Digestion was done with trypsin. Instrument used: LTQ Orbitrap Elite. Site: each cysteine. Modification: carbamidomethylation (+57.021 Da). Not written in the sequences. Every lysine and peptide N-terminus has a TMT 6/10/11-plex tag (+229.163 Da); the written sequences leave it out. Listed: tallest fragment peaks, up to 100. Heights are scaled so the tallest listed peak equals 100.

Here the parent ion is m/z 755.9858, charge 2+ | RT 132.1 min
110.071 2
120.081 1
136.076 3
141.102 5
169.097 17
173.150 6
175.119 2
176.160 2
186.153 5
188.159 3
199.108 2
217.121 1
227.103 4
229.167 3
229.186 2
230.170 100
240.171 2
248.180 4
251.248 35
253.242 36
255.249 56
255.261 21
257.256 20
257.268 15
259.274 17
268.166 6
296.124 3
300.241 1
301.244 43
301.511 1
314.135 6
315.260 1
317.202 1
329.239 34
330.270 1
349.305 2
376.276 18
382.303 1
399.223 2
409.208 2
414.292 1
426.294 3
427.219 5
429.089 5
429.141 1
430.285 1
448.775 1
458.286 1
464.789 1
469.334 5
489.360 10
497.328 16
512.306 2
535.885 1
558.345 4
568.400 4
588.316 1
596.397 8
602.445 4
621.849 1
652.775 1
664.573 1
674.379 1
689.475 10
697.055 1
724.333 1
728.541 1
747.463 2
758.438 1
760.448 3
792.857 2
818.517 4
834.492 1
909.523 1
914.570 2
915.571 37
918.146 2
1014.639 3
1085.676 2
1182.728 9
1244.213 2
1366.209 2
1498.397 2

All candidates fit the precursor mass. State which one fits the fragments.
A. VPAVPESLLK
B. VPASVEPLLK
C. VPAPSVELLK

A

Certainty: near certain
Interpreted peaks:
- y1, 376.276
- y2, 489.360
- y3, 602.445
- y4, 689.475
- y5, 818.517
- y6, 915.571
- y6++, 458.286
- y7, 1014.639
- y8, 1085.676
- y9, 1182.728
- b1, 329.239
- b2, 426.294
- b3, 497.328
- b4, 596.397
- b7, 909.523
- a1, 301.244
- a3, 469.334
- a4, 568.400
- precursor-NH3++, 747.463
- internal-PAV, 268.166
- internal-PES-H2O, 296.124
- internal-PES, 314.135
- internal-PESL, 427.219
- intact tag, 230.170